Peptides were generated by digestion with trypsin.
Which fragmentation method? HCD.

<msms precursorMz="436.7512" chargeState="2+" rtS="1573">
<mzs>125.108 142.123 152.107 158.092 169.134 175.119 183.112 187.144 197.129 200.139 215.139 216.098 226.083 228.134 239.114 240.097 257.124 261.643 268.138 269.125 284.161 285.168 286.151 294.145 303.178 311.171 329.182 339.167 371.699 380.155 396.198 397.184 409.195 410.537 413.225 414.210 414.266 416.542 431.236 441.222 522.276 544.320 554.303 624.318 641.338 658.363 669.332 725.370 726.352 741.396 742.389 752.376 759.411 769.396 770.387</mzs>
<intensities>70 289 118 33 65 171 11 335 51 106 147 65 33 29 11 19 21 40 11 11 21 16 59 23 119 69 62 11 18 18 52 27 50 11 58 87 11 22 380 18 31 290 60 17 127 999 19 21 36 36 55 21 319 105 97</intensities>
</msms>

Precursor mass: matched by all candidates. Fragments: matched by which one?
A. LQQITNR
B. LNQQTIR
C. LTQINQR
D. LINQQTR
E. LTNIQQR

E

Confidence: almost certain
Assignments: y1-NH3 158.092, y1 175.119, a2 187.144, b2-H2O 197.129, internal-NI-CO 200.139, b2 215.139, internal-TN 216.098, internal-NI 228.134, internal-QQ 257.124, y2-H2O 285.168, y2-NH3 286.151, y2 303.178, b3-H2O 311.171, b3 329.182, y6-NH3++ 371.699, y3-H2O 413.225, y3-NH3 414.210, y3 431.236, y4 544.320, y5-NH3 641.338, y5 658.363, y6-H2O 741.396, y6-NH3 742.389, y6 759.411